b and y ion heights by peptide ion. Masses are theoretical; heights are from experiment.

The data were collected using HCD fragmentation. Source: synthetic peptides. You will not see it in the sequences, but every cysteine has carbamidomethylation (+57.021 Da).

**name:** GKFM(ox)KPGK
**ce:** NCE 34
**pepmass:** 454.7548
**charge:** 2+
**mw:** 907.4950
1) 147.11 = 45 (y1+)
2) 186.12 = 81 (b2+)
3) 204.13 = 17 (y2+)
4) 301.19 = 100 (y3+)
5) 333.19 = 23 (b3+)
6) 362.20 = 9 (y6++)
7) 426.24 = 19 (y7++)
8) 429.28 = 36 (y4+)
9) 480.23 = 5 (b4+)
10) 576.32 = 28 (y5+)
11) 608.32 = 10 (b5+)
12) 705.38 = 10 (b6+)
13) 723.39 = 76 (y6+)
//

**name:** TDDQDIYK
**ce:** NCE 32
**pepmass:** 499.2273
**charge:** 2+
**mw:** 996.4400
1) 147.11 = 31 (y1+)
2) 217.08 = 53 (b2+)
3) 310.18 = 64 (y2+)
4) 332.11 = 11 (b3+)
5) 423.26 = 18 (y3+)
6) 460.17 = 2 (b4+)
7) 538.29 = 25 (y4+)
8) 575.19 = 9 (b5+)
9) 666.35 = 28 (y5+)
10) 688.28 = 2 (b6+)
11) 781.37 = 100 (y6+)
12) 896.40 = 68 (y7+)
//

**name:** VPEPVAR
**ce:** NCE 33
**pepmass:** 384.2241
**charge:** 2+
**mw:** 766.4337
1) 175.12 = 15 (y1+)
2) 197.13 = 7 (b2+)
3) 221.64 = 9 (y4++)
4) 246.16 = 4 (y2+)
5) 334.69 = 11 (y6++)
6) 345.22 = 3 (y3+)
7) 442.28 = 100 (y4+)
8) 571.32 = 20 (y5+)
9) 668.37 = 19 (y6+)
//

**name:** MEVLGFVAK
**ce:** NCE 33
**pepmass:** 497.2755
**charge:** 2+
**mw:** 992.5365
1) 147.11 = 10 (y1+)
2) 218.15 = 21 (y2+)
3) 261.09 = 100 (b2+)
4) 317.22 = 16 (y3+)
5) 317.70 = 2 (y6++)
6) 360.16 = 19 (b3+)
7) 464.29 = 7 (y4+)
8) 521.31 = 43 (y5+)
9) 634.39 = 50 (y6+)
10) 733.46 = 65 (y7+)
11) 862.50 = 27 (y8+)
//

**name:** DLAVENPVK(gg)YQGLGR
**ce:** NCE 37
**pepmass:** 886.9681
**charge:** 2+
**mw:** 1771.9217
1) 175.12 = 24 (y1+)
2) 229.12 = 91 (b2+)
3) 300.16 = 91 (b3+)
4) 402.25 = 14 (y4+)
5) 530.30 = 13 (y5+)
6) 566.32 = 13 (y9++)
7) 693.37 = 46 (y6+)
8) 935.51 = 33 (y7+)
9) 1034.57 = 16 (y8+)
10) 1131.63 = 100 (y9+)
11) 1245.67 = 49 (y10+)
12) 1374.71 = 39 (y11+)
//

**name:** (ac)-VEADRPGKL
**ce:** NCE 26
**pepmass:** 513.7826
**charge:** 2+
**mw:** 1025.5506
1) 132.10 = 8 (y1+)
2) 260.20 = 4 (y2+)
3) 271.13 = 37 (b2+)
4) 285.69 = 5 (y5++)
5) 317.22 = 1 (y3+)
6) 342.17 = 8 (b3+)
7) 343.20 = 1 (y6++)
8) 378.72 = 20 (y7++)
9) 414.27 = 17 (y4+)
10) 443.24 = 100 (y8++)
11) 448.24 = 2 (b8++)
12) 570.37 = 17 (y5+)
13) 613.29 = 18 (b5+)
14) 685.40 = 32 (y6+)
15) 756.44 = 62 (y7+)
16) 767.37 = 4 (b7+)
17) 885.48 = 69 (y8+)
18) 895.46 = 9 (b8+)
//

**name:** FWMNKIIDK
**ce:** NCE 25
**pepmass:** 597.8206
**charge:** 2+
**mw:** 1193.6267
1) 147.11 = 20 (y1+)
2) 262.14 = 20 (y2+)
3) 334.15 = 60 (b2+)
4) 431.25 = 10 (y7++)
5) 524.29 = 40 (y8++)
6) 730.45 = 20 (y6+)
7) 861.49 = 100 (y7+)
8) 933.50 = 20 (b7+)
9) 1048.53 = 20 (b8+)
//

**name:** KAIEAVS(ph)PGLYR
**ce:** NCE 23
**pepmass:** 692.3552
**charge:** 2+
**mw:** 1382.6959
1) 175.12 = 10 (y1+)
2) 200.14 = 8 (b2+)
3) 313.22 = 16 (b3+)
4) 338.18 = 13 (y2+)
5) 442.27 = 18 (b4+)
6) 513.30 = 13 (b5+)
7) 592.79 = 5 (y10++)
8) 605.34 = 100 (y5+)
9) 612.37 = 35 (b6+)
10) 628.31 = 4 (y11++)
11) 772.34 = 35 (y6+)
12) 779.37 = 6 (b7+)
13) 871.41 = 12 (y7+)
14) 942.44 = 26 (y8+)
15) 1046.53 = 12 (b10+)
16) 1071.49 = 25 (y9+)
17) 1184.57 = 23 (y10+)
18) 1209.59 = 5 (b11+)
19) 1255.61 = 19 (y11+)
//